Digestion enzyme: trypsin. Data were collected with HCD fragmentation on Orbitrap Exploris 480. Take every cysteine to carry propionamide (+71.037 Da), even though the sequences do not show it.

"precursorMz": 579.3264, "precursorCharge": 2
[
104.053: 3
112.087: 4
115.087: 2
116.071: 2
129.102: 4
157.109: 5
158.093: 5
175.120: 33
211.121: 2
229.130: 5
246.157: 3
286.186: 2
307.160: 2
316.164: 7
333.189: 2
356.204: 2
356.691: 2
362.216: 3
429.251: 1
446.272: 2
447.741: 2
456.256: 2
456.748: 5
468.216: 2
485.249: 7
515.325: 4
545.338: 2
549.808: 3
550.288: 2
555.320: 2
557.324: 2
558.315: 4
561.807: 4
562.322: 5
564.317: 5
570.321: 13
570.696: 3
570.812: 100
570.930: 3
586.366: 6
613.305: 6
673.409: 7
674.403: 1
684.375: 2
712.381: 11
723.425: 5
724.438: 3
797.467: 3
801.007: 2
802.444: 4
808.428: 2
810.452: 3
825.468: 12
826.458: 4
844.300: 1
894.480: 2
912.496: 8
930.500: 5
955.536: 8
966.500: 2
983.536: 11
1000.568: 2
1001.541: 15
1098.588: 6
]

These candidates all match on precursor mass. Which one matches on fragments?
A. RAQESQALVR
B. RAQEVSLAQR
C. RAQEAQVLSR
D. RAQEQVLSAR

D fits best.

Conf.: 0.99
Annotation: precursor-NH3++ (570.812); y1 (175.120); y9 (1001.541); precursor-H2O++ (570.321); b7 (825.468); b6 (712.381); b9 (983.536); b8 (912.496); a9 (955.536); y6 (673.409); b4 (485.249); y3-NH3 (316.164); b5 (613.305); y1-NH3 (158.093); y1-H2O (157.109); b8++ (456.748); y2-NH3 (229.130); y8 (930.500); y7 (802.444); immonium R-NH3 (112.087); a7 (797.467); y2 (246.157); y3 (333.189); b2-NH3 (211.121); y4 (446.272); b6++ (356.691); b7-NH3 (808.428); b4-NH3 (468.216); b3 (356.204); b9-NH3 (966.500); y5 (545.338); b8-H2O (894.480); b5++ (307.160); b8-H2O++ (447.741); y4-NH3 (429.251)